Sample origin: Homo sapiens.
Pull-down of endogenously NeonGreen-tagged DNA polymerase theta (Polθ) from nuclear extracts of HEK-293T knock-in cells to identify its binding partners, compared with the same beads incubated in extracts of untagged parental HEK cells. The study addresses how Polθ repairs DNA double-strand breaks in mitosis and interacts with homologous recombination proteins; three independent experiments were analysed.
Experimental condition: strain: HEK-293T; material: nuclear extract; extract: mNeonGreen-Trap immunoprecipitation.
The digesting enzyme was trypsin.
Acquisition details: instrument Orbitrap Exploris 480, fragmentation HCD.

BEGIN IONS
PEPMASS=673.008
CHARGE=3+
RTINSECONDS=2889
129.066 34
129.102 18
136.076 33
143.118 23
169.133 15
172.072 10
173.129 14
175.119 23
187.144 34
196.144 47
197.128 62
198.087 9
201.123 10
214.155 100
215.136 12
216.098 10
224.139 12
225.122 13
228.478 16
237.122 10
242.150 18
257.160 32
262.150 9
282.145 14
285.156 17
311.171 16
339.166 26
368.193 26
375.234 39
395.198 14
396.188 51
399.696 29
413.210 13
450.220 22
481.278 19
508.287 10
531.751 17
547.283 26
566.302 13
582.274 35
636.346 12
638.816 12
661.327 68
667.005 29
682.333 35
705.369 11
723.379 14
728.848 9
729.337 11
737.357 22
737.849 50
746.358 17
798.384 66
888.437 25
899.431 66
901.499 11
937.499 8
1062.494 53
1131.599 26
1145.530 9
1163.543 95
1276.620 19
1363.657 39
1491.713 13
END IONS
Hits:
1) QIGGGIQSITYTHNGDISR (prob. 99%)
Modified residues: none; Theoretical neutral mass: 2016.0025 Da; Matched intensity: 73%; Bonds covered: 14 of 18; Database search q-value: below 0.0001; Organism: Homo sapiens; Neutral mass: 2016.002 Da
Annotated peaks: 136.076 [immonium Y] | 172.072 [internal-NG] | 173.129 [internal-SI-CO] | 175.119 [y1] | 198.087 [internal-QS-H2O] | 201.123 [internal-SI] | 214.155 [a2] | 216.098 [internal-QS] | 224.139 [b2-H2O] | 225.122 [b2-NH3] | 237.122 [y4-NH3²⁺] | 242.150 [b2] | 262.150 [y2] | 282.145 [b3-NH3] | 285.156 [internal-IGGG] | 339.166 [b4-NH3] | 375.234 [y3] | 396.188 [b5-NH3] | 399.696 [y7²⁺] | 413.210 [b5] | 450.220 [y8²⁺] | 508.287 [b6-H2O] | 531.751 [y9²⁺] | 547.283 [y5] | 582.274 [y10²⁺] | 636.346 [b7-H2O] | 638.816 [y11²⁺] | 661.327 [y6] | 667.005 [prec-H2O³⁺] | 682.333 [y12²⁺] | 723.379 [b8-H2O] | 737.357 [y13-H2O²⁺] | 737.849 [y13-NH3²⁺] | 746.358 [y13²⁺] | 798.384 [y7] | 888.437 [y17²⁺] | 899.431 [y8] | 1062.494 [y9] | 1145.530 [y10-H2O] | 1163.543 [y10] | 1276.620 [y11] | 1363.657 [y12] | 1491.713 [y13]